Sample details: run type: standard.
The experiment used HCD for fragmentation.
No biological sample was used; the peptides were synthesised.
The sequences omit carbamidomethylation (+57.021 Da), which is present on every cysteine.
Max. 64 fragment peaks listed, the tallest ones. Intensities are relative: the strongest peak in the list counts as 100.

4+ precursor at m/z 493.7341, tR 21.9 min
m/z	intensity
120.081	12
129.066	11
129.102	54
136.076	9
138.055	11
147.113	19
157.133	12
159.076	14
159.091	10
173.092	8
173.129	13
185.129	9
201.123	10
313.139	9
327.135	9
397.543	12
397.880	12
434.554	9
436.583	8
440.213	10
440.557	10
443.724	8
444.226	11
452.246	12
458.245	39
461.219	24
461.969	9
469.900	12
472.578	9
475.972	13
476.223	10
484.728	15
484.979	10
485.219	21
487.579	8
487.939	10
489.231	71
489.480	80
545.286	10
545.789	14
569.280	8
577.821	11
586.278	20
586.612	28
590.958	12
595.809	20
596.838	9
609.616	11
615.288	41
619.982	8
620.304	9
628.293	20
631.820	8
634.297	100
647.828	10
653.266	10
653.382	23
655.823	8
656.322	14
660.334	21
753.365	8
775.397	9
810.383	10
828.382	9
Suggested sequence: AGSHNGEETWKWKPCGK [firm]
Modified residues: only the fixed ones | Monoisotopic mass: 1970.9057 Da | Precursor mass error: +0.8 ppm | Explained intensity: 58% | Backbone bonds with an ion: 12 of 16 | Precursor neutral mass: 1970.907 Da | Stretches of unproven order: G6-E7, W12-K13, P14-G16
Peak identities: 147.113 is y1 +K, 461.219 is y4 +PCG, 775.397 is y6 +WK, 452.246 is y7^2 +K, 545.286 is y8^2 +W, 595.809 is y9^2 +T, 397.543 is y9^3, 660.334 is y10^2 +E, 440.557 is y10^3, 753.365 is y12^2 +GE, 810.383 is y13^2 +N, 586.278 is y14^3 +H, 615.288 is y15^3 +S, 634.297 is y16^3 +G, 475.972 is y16^4, 129.066 is b2 +AG, 653.266 is b7, 327.135 is b7^2, 129.102 is y1-18, 489.231 is parent-18^4, 489.480 is parent-17^4, 159.091 is immonium W, 397.880 is y9^3+i, 476.223 is y16^4+i, 586.612 is y14^3+i